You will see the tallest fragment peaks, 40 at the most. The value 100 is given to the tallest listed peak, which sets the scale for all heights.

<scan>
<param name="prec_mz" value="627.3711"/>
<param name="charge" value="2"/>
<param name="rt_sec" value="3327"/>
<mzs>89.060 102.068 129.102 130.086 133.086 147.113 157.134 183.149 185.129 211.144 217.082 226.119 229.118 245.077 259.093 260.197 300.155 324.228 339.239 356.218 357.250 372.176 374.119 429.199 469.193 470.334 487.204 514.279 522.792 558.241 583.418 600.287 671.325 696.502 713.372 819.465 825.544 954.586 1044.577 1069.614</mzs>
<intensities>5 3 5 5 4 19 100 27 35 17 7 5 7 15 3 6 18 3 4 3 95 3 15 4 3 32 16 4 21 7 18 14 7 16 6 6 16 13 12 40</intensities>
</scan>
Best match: ALDEEILLPLK, probability 99%
Chemical formula: C58H100N12O18
Theoretical neutral mass: 1252.7279 Da
Matched intensity: 87%
Backbone bonds with an ion: 9 of 10
Taxon: Synechocystis sp.
Neutral mass: 1252.728 Da
Residues the ladder does not order: A1-L2
Annotated peaks:
157.134 a2
357.250 y3
1069.614 y9
185.129 b2
470.334 y4
183.149 internal-LP-CO
147.113 y1
300.155 b3
583.418 y5
211.144 internal-LP
825.544 y7
487.204 internal-LDEE
696.502 y6
374.119 internal-DEE
245.077 internal-DE
954.586 y8
558.241 b5
229.118 internal-LD
671.325 b6
217.082 internal-DE-CO
260.197 y2
130.086 y1-NH3
129.102 y1-H2O
339.239 y3-H2O
429.199 b4
324.228 internal-LLP
259.093 internal-EE
356.218 internal-EIL
372.176 internal-EEI

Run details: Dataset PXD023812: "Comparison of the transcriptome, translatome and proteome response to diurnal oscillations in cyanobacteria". The origin of the sample is Synechocystis sp. PCC 6803 substr. GT-I. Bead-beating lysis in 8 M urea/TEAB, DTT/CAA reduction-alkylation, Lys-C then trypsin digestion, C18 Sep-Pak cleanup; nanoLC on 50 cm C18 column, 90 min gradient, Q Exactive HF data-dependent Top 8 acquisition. Sample conditions: strain: PCC 6803 substrain GT-I; material: cells; medium: BG-11; setting: turbidostat photobioreactor, artificial day-night light regime, 7% CO2. Digestion enzyme: trypsin. Instrument and fragmentation method: Q Exactive HF, HCD.